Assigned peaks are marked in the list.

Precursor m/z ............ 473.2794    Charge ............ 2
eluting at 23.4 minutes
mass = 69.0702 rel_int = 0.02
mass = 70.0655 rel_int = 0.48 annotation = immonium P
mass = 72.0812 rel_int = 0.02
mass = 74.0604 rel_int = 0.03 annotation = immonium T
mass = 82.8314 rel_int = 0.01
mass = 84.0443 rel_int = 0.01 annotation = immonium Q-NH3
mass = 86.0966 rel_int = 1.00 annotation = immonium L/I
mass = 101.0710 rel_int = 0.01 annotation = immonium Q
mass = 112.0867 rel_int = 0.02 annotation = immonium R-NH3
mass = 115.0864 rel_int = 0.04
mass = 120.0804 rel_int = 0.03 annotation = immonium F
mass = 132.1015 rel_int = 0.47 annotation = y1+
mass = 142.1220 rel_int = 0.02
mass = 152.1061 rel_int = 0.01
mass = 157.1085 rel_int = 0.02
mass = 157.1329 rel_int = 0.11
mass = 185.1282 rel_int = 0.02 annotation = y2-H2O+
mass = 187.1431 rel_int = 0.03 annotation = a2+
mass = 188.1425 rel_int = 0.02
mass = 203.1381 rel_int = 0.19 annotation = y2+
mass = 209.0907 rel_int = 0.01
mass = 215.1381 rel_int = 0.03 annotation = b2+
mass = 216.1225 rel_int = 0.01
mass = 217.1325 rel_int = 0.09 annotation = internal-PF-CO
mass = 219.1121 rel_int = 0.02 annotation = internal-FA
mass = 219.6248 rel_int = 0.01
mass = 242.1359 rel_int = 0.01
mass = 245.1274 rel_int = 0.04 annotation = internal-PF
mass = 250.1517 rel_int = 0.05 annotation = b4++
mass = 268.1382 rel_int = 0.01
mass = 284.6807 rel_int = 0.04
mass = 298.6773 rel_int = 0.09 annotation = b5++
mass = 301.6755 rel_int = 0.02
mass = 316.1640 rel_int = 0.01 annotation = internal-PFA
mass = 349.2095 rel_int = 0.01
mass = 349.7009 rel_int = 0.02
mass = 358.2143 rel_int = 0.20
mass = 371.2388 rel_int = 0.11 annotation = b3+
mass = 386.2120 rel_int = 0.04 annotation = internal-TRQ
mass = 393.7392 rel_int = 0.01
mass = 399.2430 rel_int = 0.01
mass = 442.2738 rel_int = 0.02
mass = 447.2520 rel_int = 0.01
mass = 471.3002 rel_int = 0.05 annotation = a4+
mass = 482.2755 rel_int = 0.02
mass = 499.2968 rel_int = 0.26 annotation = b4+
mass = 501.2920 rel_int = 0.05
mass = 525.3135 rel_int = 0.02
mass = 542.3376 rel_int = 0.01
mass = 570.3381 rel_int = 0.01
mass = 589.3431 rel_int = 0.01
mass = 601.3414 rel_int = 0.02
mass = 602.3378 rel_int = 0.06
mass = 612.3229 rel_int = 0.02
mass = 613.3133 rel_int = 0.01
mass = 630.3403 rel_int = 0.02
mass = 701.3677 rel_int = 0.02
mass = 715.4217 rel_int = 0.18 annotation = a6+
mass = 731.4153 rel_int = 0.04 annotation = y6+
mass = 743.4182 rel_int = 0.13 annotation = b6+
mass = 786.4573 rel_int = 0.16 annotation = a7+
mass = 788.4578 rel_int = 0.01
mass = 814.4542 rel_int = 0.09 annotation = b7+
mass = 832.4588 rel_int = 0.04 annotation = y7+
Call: LTRQPFAI (firm, 99%)
Modified residues: none
Calculated mass: 944.5444 Da
Precursor mass error: -0.1 ppm
Bond coverage: 7 of 7
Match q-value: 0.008
Protein match: Proteasome subunit beta type-9 (PSMB9, P28065)
Precursor neutral mass: 944.544 Da
Order not fixed by the main ion series: none

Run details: Species sampled: Homo sapiens. Sample details: material: kidney tumour tissue; clinical group: renal cell carcinoma; extract: HLA class I immunopeptides (W6/32 immunoprecipitation); fraction: 4. Protease digestion: not performed. Instrument | Q Exactive HF.